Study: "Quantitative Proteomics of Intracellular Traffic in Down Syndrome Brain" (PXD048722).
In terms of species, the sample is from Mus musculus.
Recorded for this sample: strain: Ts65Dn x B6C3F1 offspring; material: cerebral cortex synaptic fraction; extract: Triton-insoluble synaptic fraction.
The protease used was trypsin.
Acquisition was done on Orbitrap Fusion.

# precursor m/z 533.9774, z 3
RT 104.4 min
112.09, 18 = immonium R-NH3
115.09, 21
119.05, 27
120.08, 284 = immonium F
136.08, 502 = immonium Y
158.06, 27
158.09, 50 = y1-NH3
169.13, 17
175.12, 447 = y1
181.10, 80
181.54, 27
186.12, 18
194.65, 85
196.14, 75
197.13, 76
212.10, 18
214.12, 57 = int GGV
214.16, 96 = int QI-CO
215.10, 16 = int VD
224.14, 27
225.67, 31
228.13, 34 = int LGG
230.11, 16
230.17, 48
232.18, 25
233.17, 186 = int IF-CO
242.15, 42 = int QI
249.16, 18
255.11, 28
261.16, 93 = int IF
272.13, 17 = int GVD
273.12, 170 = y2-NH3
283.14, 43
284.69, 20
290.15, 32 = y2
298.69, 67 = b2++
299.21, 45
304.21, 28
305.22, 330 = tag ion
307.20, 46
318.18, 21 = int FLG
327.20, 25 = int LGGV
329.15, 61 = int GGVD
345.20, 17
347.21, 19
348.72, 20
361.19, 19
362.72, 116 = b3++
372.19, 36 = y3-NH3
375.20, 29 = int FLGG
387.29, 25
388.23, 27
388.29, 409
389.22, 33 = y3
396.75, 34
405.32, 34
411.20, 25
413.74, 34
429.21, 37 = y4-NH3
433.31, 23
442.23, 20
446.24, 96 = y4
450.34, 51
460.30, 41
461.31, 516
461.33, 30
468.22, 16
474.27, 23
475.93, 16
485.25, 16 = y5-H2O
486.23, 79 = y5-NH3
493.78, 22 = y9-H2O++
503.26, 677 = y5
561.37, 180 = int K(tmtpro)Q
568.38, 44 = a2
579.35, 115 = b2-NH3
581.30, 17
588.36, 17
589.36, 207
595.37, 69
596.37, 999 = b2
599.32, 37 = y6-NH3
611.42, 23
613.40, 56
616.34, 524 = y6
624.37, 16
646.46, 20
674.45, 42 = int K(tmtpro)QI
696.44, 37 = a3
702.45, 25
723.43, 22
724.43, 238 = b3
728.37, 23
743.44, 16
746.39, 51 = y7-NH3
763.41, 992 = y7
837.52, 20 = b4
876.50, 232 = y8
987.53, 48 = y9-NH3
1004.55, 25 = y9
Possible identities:
1. YK(tmtpro)QIFLGGVDR - very strong
PTMs: a TMTpro tag on K2
Formula: C68[13C]7H119N17[15N]2O19
Precursor mass error: -0.1 ppm
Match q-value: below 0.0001
Protein: ADP/ATP translocase 1 (Slc25a4, P48962)
Taxon: Mus musculus
Observed mass: 1598.910 Da
Residues the ladder does not order: Y1-K2